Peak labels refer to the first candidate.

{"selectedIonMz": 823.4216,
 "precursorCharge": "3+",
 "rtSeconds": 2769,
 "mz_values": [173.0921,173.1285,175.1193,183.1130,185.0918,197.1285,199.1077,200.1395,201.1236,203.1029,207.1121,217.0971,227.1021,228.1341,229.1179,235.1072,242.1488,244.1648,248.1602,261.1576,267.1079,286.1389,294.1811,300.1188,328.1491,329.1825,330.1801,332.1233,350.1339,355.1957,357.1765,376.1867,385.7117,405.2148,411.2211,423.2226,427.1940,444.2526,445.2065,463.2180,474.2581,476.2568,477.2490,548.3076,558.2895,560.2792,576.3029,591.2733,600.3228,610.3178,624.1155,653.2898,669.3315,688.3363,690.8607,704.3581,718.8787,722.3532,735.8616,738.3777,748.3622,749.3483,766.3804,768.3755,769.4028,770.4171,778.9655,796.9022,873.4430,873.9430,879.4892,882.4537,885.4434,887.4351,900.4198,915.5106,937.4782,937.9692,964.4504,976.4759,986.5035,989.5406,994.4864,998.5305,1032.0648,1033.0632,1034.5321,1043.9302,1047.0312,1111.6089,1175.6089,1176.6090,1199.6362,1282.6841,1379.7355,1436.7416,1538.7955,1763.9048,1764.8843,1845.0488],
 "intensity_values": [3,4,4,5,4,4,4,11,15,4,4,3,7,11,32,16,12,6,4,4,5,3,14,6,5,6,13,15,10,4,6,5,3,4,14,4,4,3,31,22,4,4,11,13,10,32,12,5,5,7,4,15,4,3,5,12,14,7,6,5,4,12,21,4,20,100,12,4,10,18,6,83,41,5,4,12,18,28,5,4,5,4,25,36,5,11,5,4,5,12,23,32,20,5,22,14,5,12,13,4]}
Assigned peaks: 294.1811 [y2 +FK] | 423.2226 [y3 +E] | 560.2792 [y4 +H] | 770.4171 [y6 +PI] | 385.7117 [y6++] | 885.4434 [y7 +D] | 998.5305 [y8 +I] | 1111.6089 [y9 +L] | 1282.6841 [y11 +GN] | 1379.7355 [y12 +P] | 1436.7416 [y13 +G] | 718.8787 [y13++] | 769.4028 [y14++ +T] | 1763.9048 [y16 +PE] | 882.4537 [y16++] | 229.1179 [b2 +LD] | 376.1867 [b3 +F] | 463.2180 [b4 +S] | 576.3029 [b5 +L] | 704.3581 [b6 +Q] | 405.2148 [y3-H2O] | 873.4430 [y16-H2O++] | 873.9430 [y16-NH3++] | 937.4782 [y17-H2O++] | 937.9692 [y17-NH3++] | 445.2065 [b4-H2O] | 558.2895 [b5-H2O] | 201.1236 [a2] | 548.3076 [a5] | 199.1077 [internal PE-CO] | 200.1395 [internal NL-CO] | 207.1121 [internal FS-CO] | 217.0971 [internal FS-H2O] | 227.1021 [internal PE] | 228.1341 [internal NL] | 235.1072 [internal FS] | 242.1488 [internal LQ] | 267.1079 [internal HE] | 328.1491 [internal PET] | 329.1825 [internal SLQ] | 332.1233 [internal DFS-H2O] | 350.1339 [internal DFS] | 610.3178 [internal PGNLID]
Leading candidate: LDFSLQPETGPGNLIDPIHEFK via the M+1 peak
ID confidence: very likely, 90%
Mods: none | Backbone bonds with an ion: 16 of 21 | Precursor neutral mass: 2467.243 Da (M+1 peak) | Order not fixed by the main ion series: L1-D2, P7-E8, G12-N13, P17-I18, F21-K22

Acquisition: The specimen is from Homo sapiens. Sample conditions: run type: fraction series; strain: MHCC97H; material: cells; health: hepatocellular carcinoma; method: Q Exactive, data-dependent LC-MS/MS; fraction: fraction 9. Dissociation method: HCD.